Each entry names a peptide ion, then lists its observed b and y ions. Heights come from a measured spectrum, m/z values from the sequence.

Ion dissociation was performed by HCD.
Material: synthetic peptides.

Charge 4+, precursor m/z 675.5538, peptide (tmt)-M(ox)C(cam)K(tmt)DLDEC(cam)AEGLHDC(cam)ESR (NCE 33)
175.119 0.160 = y1
262.151 0.580 = y2
402.159 1.000 = y6++
447.751 0.070 = b3++
458.701 0.180 = y7++
487.211 0.580 = y8++
505.264 0.240 = b4++
551.224 0.380 = y4
551.733 0.100 = y9++
561.806 0.080 = b5++
619.320 0.430 = b6++
666.251 0.880 = y5
667.267 0.230 = y11++
678.655 0.150 = b13+++
683.841 0.360 = b7++
716.997 0.220 = b14+++
763.856 0.280 = b8++
770.341 0.080 = b15+++
799.375 0.260 = b9++
803.310 0.700 = y6
813.355 0.340 = b16+++
842.365 0.090 = b17+++
845.843 0.130 = y14++
863.896 0.320 = b10++
892.407 1.000 = b11++
948.949 0.240 = b12++
973.416 0.210 = y8
1102.458 0.080 = y9

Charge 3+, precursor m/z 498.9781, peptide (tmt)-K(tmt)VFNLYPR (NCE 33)
175.119 0.230 = y1
272.172 0.160 = y2
294.218 0.290 = b1++
343.752 0.270 = b2++
417.286 0.220 = b3++
435.235 0.080 = y3
474.308 0.950 = b4++
530.850 1.000 = b5++
548.319 0.140 = y4
587.428 0.020 = b1
612.381 0.560 = b6++
662.362 0.170 = y5
809.430 0.130 = y6
908.499 0.090 = y7
947.608 0.020 = b4
1060.692 0.020 = b5

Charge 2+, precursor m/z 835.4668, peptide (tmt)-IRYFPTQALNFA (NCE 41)
237.123 0.100 = y2
343.254 0.110 = b1
499.355 0.090 = b2
504.297 0.150 = b6++
568.327 1.000 = b7++
603.845 0.510 = b8++
660.387 0.080 = b9++
662.419 0.050 = b3
717.409 0.090 = b10++
809.487 0.120 = b4
1007.588 0.260 = b6
1135.646 0.270 = b7
1206.683 0.200 = b8
1433.810 0.060 = b10

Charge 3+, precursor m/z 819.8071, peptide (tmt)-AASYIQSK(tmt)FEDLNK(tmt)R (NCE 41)
175.119 0.690 = y1
301.207 0.830 = b1
372.244 0.650 = b2
380.256 0.440 = y4++
437.769 0.080 = y5++
459.276 0.720 = b3
532.377 0.110 = y2
622.340 0.730 = b4
646.420 0.100 = y3
654.390 0.110 = b8++
735.424 0.360 = b5
754.453 0.060 = y8++
759.504 1.000 = y4
792.445 0.090 = b10++
797.969 0.080 = y9++
849.959 0.220 = b11++
861.999 0.040 = y10++
863.482 0.230 = b6
874.531 0.180 = y5
918.541 0.080 = y11++
950.514 0.060 = b7
1003.573 0.060 = y6
1043.589 0.070 = y13++
1079.107 0.070 = y14++
1142.151 0.110 = b14++
1150.642 0.460 = y7
1507.900 0.040 = y8

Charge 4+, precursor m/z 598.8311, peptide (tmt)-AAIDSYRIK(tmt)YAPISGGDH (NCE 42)
156.077 1.000 = y1
271.104 0.110 = y2
301.207 0.130 = b1
328.125 0.050 = y3
372.244 0.160 = b2
385.147 0.060 = y4
472.179 0.100 = y5
485.328 0.070 = b3
492.969 0.020 = b9+++
503.780 0.020 = b7++
547.324 0.030 = b10+++
571.003 0.050 = b11+++
585.263 0.010 = y6
600.355 0.220 = b4
603.354 0.030 = b12+++
641.049 0.020 = b13+++
682.315 0.030 = y7
687.387 0.060 = b5
746.416 0.030 = b17+++
850.451 0.010 = b6

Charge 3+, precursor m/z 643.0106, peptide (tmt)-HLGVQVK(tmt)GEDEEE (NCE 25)
148.060 0.150 = y1
269.171 0.060 = b3++
277.103 0.110 = y2
318.705 0.070 = b4++
367.229 0.070 = b1
382.734 0.430 = b5++
406.146 0.040 = y3
432.269 0.160 = b6++
480.313 0.060 = b2
521.173 0.070 = y4
537.335 0.070 = b3
610.898 1.000 = b7++
636.403 0.180 = b4
639.408 0.120 = b8++
646.314 0.090 = y9++
703.930 0.360 = b9++
707.237 0.120 = y6
761.443 0.260 = b10++
764.462 0.050 = b5
780.901 0.020 = y12++
825.964 0.340 = b11++
890.486 0.200 = b12++
1064.495 0.090 = y7
1163.563 0.040 = y8
1291.621 0.020 = y9

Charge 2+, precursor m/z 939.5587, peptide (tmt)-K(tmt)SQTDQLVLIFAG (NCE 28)
294.145 0.020 = y3
573.830 0.030 = b6++
630.372 0.140 = b7++
679.906 0.490 = b8++
736.448 1.000 = b9++
792.990 0.650 = b10++
866.524 0.190 = b11++
902.043 0.090 = b12++
1018.593 0.010 = b5
1259.736 0.010 = b7
1358.804 0.020 = b8
1471.888 0.010 = b9

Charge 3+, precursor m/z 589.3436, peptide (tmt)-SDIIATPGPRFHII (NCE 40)
132.102 0.030 = y1
245.186 0.070 = y2
317.202 0.040 = b1
382.245 0.020 = y3
432.229 0.720 = b2
468.774 0.040 = y8++
545.313 1.000 = b3
619.359 0.190 = b10++
658.397 0.580 = b4
692.893 0.090 = b11++
725.414 0.030 = y13++
729.434 0.390 = b5
761.422 0.360 = b12++
782.467 0.050 = y6
830.482 0.090 = b6
839.489 0.070 = y7
936.541 0.370 = y8
1037.589 0.030 = y9
1108.626 0.040 = y10

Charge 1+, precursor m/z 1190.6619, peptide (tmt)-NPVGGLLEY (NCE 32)
311.124 0.010 = y2
344.213 1.000 = b1
441.266 0.290 = b2
540.334 0.620 = b3
597.356 0.320 = b4
651.335 0.010 = y6
654.377 0.550 = b5
767.461 0.740 = b6
847.456 0.270 = y8
880.545 0.470 = b7
1009.588 0.470 = b8

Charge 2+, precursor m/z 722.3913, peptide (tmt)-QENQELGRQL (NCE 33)
132.102 0.010 = y1
260.160 0.125 = y2
358.229 0.396 = b1
416.262 0.031 = y3
473.283 0.177 = y4
487.271 0.344 = b2
586.367 0.427 = y5
592.815 1.000 = b8++
601.314 0.156 = b3
656.844 0.333 = b9++
715.410 0.073 = y6
729.373 0.167 = b4
843.468 0.052 = y7
858.415 0.427 = b5
957.511 0.156 = y8
971.500 0.188 = b6
1028.521 0.073 = b7
1086.554 0.177 = y9

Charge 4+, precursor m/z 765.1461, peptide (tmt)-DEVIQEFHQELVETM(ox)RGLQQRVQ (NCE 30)
573.308 0.333 = b3
614.314 0.667 = b8++
616.830 0.333 = y10++
656.674 0.667 = y16+++
678.343 0.667 = b9++
686.392 0.333 = b4
705.697 0.667 = y17+++
742.865 0.667 = b10++
787.428 0.333 = y13++
799.407 0.333 = b11++
851.949 0.667 = y14++
915.978 1.000 = y15++
943.493 0.667 = b6
984.508 0.333 = y16++
1090.562 0.667 = b7

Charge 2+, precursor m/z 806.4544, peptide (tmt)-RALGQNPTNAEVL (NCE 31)
132.102 0.020 = y1
231.170 0.050 = y2
386.271 0.020 = b1
435.261 0.050 = b6++
483.788 0.020 = b7++
534.312 0.070 = b8++
570.393 0.020 = b3
591.333 0.250 = b9++
626.852 0.230 = b10++
691.373 1.000 = b11++
740.907 0.280 = b12++
743.393 0.020 = y7
755.473 0.030 = b5
869.515 0.090 = b6
1067.616 0.020 = b8
1181.659 0.020 = b9
1252.696 0.020 = b10
1381.739 0.040 = b11

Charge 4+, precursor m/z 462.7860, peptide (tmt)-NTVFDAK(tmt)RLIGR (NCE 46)
175.119 0.730 = y1
232.140 0.080 = y2
307.708 0.020 = y5++
344.213 0.590 = b1
345.224 0.110 = y3
348.240 0.110 = y7+++
435.605 0.020 = y9+++
445.261 1.000 = b2
458.309 0.060 = y4
486.337 0.020 = y6++
521.856 0.070 = y7++
544.329 0.380 = b3
579.369 0.050 = y8++
614.410 0.040 = y5
617.863 0.050 = b7++
652.904 0.050 = y9++
691.398 0.090 = b4
806.425 0.130 = b5
877.462 0.020 = b6